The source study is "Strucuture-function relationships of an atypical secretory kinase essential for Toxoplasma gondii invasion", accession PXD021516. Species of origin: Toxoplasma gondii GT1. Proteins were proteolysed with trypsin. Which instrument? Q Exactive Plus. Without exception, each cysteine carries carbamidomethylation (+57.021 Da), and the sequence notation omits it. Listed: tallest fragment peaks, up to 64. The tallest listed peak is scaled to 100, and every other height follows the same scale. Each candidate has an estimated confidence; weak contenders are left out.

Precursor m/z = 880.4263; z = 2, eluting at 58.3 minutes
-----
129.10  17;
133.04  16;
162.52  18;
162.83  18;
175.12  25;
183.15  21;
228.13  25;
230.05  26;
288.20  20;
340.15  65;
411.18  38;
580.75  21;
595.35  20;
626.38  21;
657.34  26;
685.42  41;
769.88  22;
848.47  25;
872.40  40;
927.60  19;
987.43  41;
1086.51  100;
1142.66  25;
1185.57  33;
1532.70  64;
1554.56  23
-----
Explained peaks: y1 +R (175.12), y6 (872.40), y7 +D (987.43), y8 +V (1086.51), y9 +V (1185.57), y12 +EAF (1532.70), b2 +QV (228.13), b3-NH3 (340.15), b4-NH3 (411.18), immonium C(cam) (133.04)
Suggested sequence: QVEAFVVDLFNYCR (fairly high)
Modifications: only the fixed ones
Elemental formula: C80H118N20O23S
Calculated monoisotopic mass: 1758.8399 Da
Precursor error: -1.1 ppm
Explained intensity: 55%
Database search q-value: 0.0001
Source protein: Putative exportin 1 (TGGT1_249530, S7V0R9)
Residues: 1042-1055
Species: Toxoplasma gondii
Order taken from the database: Q1-V2, E3-F5, L9-C13